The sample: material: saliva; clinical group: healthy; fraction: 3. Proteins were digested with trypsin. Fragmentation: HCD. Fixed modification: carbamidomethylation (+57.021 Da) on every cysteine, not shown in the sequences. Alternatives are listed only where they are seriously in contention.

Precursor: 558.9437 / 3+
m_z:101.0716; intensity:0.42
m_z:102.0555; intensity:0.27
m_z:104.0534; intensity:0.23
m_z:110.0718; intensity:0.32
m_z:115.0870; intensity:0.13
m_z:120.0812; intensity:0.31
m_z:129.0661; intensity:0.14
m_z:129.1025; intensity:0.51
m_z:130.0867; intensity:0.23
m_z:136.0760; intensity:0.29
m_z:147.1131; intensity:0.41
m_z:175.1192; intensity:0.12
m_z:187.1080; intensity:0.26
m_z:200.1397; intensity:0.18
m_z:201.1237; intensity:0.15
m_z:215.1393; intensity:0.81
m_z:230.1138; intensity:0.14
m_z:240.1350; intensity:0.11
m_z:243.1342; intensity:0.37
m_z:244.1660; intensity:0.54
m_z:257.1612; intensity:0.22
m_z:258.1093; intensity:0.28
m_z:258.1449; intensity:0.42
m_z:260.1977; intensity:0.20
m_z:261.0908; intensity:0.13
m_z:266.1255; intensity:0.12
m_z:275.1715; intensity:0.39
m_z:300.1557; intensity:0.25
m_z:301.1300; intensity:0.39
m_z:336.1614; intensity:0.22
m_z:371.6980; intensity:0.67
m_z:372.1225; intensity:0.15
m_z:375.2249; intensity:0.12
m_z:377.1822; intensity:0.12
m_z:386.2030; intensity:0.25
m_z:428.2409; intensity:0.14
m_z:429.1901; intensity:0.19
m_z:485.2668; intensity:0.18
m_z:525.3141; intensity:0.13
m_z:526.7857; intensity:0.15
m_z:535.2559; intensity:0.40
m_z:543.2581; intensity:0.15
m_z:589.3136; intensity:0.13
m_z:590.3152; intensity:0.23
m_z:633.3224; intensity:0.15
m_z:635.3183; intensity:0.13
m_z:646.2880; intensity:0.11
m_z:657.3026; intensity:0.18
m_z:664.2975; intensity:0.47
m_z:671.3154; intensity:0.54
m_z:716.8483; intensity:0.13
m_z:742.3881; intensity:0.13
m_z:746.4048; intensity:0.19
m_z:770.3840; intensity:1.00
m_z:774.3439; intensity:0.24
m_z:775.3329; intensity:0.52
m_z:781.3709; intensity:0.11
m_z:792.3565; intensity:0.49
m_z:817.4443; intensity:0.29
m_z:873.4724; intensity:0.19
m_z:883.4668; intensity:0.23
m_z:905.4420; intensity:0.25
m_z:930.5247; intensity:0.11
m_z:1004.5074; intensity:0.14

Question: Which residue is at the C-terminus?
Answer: Residue: lysine (K).

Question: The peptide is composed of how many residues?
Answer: 13 amino acid residues.

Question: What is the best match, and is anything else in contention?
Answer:
1) LEYHQVIQQ(deam)MEQK (99%)

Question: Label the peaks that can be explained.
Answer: 147.1131: y1, 275.1715: y2, 535.2559: y4, 664.2975: y5, 792.3565: y6, 905.4420: y7, 1004.5074: y8, 635.3183: y10 2+, 716.8483: y11 2+, 781.3709: y12 2+, 243.1342: b2, 543.2581: b4, 671.3154: b5, 336.1614: b5 2+, 770.3840: b6, 883.4668: b7, 129.1025: y1-H2O, 130.0867: y1-NH3, 257.1612: y2-H2O, 258.1449: y2-NH3, 386.2030: y3-H2O, 646.2880: y5-H2O, 774.3439: y6-H2O, 775.3329: y6-NH3, 377.1822: b6-NH3 2+, 215.1393: a2, 742.3881: a6, 230.1138: internal QQ(deam)-CO, 258.1093: internal QQ(deam), 261.0908: internal Q(deam)M, 266.1255: internal HQ, 301.1300: internal YH, 429.1901: internal YHQ, 101.0716: imm Q, 102.0555: imm E, 104.0534: imm M, 110.0718: imm H, 136.0760: imm Y

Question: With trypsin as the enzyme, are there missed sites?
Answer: None present.

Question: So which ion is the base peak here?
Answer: Peak m/z 770.3840 -> b6: the first 6 residues (LEYHQV), charge 1+.

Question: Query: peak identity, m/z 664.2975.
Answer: The ion observed at m/z 664.2975 is y5. It represents the last 5 residues (QMEQK), charge 1+.

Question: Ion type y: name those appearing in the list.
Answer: y1, y2, y4, y5, y6, y7, y8, y10, y11 and y12.